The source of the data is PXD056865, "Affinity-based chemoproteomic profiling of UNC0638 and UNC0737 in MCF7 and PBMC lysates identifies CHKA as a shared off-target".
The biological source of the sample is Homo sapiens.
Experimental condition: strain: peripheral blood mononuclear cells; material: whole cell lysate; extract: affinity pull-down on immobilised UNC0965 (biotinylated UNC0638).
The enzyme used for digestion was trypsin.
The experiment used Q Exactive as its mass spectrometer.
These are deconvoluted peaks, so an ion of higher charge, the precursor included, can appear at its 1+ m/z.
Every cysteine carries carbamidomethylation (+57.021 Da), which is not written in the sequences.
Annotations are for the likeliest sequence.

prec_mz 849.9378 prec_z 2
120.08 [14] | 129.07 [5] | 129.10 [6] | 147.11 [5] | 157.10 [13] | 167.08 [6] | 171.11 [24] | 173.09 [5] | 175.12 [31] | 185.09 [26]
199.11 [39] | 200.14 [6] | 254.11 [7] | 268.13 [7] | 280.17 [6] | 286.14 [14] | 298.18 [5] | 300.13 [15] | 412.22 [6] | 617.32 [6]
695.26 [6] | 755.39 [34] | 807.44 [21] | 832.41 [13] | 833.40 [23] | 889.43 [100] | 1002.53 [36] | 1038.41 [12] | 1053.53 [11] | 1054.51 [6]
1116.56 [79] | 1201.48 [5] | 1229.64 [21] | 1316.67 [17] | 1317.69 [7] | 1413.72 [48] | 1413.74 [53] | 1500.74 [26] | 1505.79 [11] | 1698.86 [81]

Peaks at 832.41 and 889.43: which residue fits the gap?
The observed gap, 57.02, agrees with the residue mass of glycine (G), 57.02.

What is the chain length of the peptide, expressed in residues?
16 residues in total.

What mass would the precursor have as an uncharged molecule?
1697.861 Da, from (m/z − 1.00728) × 2.

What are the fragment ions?
int PS-CO 157.10
int PS-H2O 167.08
a2+ 171.11
y1+ 175.12
int PS 185.09
b2+ 199.11
b3-H2O+ 268.13
int PSL-H2O 280.17
b3+ 286.14
int PSL 298.18
int PSLN 412.22
y5+ 617.32
y7+ 832.41
y8+ 889.43
y9+ 1002.53
y10+ 1116.56
y11+ 1229.64
y12+ 1316.67
y13+ 1413.74
y14+ 1500.74
precursor+ 1698.86

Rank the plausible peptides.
{"TPSPSLNLGNTEEAIR": "very high"}

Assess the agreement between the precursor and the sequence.
Theoretical m/z 849.9365; mass error +1.5 ppm.

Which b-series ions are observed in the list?
b2 and b3.